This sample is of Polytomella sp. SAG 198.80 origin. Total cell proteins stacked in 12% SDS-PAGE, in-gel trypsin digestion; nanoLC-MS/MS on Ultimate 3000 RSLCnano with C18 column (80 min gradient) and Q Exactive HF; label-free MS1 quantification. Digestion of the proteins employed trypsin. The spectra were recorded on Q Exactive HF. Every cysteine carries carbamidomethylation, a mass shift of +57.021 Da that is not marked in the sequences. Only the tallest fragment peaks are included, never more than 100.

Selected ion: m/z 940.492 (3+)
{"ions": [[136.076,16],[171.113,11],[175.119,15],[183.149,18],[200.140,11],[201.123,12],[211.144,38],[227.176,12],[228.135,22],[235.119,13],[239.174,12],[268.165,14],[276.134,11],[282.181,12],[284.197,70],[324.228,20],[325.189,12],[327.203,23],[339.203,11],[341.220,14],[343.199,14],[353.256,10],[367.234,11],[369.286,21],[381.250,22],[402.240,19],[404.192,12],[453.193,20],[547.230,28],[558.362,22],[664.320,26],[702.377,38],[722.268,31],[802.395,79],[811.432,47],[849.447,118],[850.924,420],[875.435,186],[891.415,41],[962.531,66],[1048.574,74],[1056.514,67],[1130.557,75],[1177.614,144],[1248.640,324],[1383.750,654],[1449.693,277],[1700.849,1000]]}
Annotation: {"175.119": "y1 +R", "702.377": "y6", "849.447": "y7 +F", "962.531": "y8 +L", "1177.614": "y10 +SQ", "802.395": "y13++ +HW[+31.9898]A", "1700.849": "y14 +P", "850.924": "y14++", "1130.557": "y20++", "171.113": "b2 +IG", "284.197": "b3 +L", "1449.693": "y12-NH3", "227.176": "int(LL)", "235.119": "int(PH)", "276.134": "int(AFG)", "404.192": "int(GQAF)", "136.076": "imm. Y"}
Top candidate: IGLLYGQAFGVPHW[+31.9898]ASQLFAEEVVR - tentative, 40%
Precursor neutral mass: 2818.454 Da